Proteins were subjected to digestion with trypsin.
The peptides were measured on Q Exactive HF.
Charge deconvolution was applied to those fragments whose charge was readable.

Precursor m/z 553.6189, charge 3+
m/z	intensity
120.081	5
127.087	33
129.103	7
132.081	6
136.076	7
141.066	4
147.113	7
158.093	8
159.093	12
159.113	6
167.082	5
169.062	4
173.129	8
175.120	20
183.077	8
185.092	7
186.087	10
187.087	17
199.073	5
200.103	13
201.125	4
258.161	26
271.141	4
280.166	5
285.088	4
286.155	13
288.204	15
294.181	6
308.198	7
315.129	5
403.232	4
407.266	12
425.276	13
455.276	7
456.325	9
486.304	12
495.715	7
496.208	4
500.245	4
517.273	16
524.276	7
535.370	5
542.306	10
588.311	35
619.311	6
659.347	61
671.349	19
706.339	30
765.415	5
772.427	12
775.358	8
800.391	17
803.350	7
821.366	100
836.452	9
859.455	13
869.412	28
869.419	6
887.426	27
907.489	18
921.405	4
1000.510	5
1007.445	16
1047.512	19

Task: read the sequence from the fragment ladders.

The 3+ precursor at m/z 553.6189 corresponds to a neutral mass of 1657.835 Da.

y series, read from the C-terminus, beginning at water plus a proton (19.018):
y1 175.120: +156.102 = R
y3 403.232: +228.112 = maybe D + L/I, or E + V, or M + P; order not shown
y4 517.273: +114.041 = N
y5 588.311: +71.038 = A
y6 659.347: +71.036 = A
y7 772.427: +113.080 = L/I
y8 859.455: +87.028 = S
From the end of the y ladder to the whole peptide (MH+): 799.39 = a gap that this step does not resolve

Starting from a proton (1.007), the b series reads from the N-terminus:
b? 455.276: +454.269 = a gap that this step does not resolve
b? 542.306: +87.030 = S
b? 671.349: +129.043 = E
b? 800.391: +129.042 = E
b? 887.426: +87.035 = S
b? 1000.510: +113.084 = L/I

Reading, N- to C-terminus: [gap 454.269]SEESLAAN[gap 228.112]R (unresolved stretches are given as masses). Mass does not tell L from I, so L stands for either.

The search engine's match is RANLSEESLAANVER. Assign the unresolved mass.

The gap of 454.269 is RANL, calculated 454.265.
The gap of 228.112 is VE, calculated 228.111.
The whole peptide comes to 1657.838 Da, against 1657.835 measured.

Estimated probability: 99%
Fragment annotation: 175.120 -> y1, 403.232 -> y3, 517.273 -> y4, 588.311 -> y5, 659.347 -> y6, 772.427 -> y7, 859.455 -> y8, 455.276 -> b4, 542.306 -> b5, 671.349 -> b6, 800.391 -> b7, 887.426 -> b8, 1000.510 -> b9, 158.093 -> y1-NH3, 286.155 -> y2-H2O, 500.245 -> y4-NH3, 869.412 -> b8-H2O